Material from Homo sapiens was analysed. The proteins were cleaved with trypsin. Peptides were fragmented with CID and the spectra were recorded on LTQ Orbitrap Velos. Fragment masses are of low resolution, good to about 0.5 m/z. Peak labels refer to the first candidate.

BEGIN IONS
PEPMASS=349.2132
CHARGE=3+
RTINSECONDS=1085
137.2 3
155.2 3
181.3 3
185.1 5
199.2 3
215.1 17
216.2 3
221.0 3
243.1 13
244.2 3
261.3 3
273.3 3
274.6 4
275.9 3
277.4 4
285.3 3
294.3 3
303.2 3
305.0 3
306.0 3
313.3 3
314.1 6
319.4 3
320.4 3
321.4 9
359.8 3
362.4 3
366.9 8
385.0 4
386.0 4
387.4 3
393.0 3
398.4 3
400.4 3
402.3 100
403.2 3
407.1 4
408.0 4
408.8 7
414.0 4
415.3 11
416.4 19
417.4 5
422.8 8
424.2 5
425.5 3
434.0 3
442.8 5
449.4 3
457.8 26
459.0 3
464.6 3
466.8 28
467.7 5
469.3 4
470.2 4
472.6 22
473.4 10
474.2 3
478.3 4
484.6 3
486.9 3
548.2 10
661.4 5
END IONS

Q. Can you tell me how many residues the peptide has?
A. 10 amino acid residues.

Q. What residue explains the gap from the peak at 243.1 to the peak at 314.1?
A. They sit 71.0 apart, and that matches alanine (A) (residue mass 71.0).

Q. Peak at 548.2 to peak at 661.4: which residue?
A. They sit 113.2 apart, and that matches leucine or isoleucine (L/I) (residue mass 113.1).

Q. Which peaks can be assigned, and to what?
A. y1 at 155.2 | a2 at 215.1 | b2 at 243.1 | b3 at 314.1 | y8(2+) at 402.3 | y9-H2O(2+) at 457.8 | y9(2+) at 466.8 | y4-H2O at 473.4 | y5 at 548.2 | y6 at 661.4

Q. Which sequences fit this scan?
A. LEAALGEAK[Label:13C(6)15N(2)]K[Label:13C(6)15N(2)]
Confidence: 0.99

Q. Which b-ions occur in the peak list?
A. b2 and b3.

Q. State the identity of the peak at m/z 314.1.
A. m/z 314.1 = b3; the first 3 residues (LEA), charge 1+.

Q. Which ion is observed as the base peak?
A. You are looking at y8(2+) at m/z 402.3, which corresponds to the last 8 residues (AALGEAKK), charge 2+.

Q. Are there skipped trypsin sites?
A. Missed cleavages: none.